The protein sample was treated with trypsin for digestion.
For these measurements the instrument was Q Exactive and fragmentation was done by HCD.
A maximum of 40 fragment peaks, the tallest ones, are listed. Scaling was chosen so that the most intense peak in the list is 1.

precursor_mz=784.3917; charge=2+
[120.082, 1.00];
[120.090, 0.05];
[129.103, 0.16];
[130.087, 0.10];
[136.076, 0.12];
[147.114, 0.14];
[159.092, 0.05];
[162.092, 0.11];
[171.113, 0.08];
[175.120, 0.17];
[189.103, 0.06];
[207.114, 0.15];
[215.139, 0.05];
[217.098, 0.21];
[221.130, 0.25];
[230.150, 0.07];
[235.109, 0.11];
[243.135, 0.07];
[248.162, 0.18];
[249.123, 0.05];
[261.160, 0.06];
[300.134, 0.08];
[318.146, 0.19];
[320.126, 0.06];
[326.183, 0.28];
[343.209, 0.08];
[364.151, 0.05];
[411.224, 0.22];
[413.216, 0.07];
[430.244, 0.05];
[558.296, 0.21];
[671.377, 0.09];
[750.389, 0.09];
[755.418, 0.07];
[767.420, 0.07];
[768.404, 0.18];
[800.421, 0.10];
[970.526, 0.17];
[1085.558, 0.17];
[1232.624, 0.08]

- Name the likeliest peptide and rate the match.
  FSTFDGIELFYTK
How sure: probable

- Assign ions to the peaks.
  m/z 120.08: immonium F
m/z 129.10: y1-H2O
m/z 130.09: y1-NH3
m/z 136.08: immonium Y
m/z 147.11: y1
m/z 171.11: internal-GI
m/z 207.11: a2
m/z 215.14: internal-IE-CO
m/z 217.10: b2-H2O
m/z 221.13: internal-TF-CO
m/z 230.15: y2-H2O
m/z 235.11: b2
m/z 243.14: internal-IE
m/z 248.16: y2
m/z 249.12: internal-TF
m/z 261.16: internal-LF
m/z 318.15: b3-H2O
m/z 320.13: internal-FDG
m/z 364.15: internal-TFD
m/z 411.22: y3
m/z 558.30: y4
m/z 671.38: y5
m/z 800.42: y6
m/z 970.53: y8
m/z 1085.56: y9
m/z 1232.62: y10

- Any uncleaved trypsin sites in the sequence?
  None present.

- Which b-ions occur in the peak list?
  b2.

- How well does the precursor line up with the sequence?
  Computed m/z 784.3876, giving +5.2 ppm error.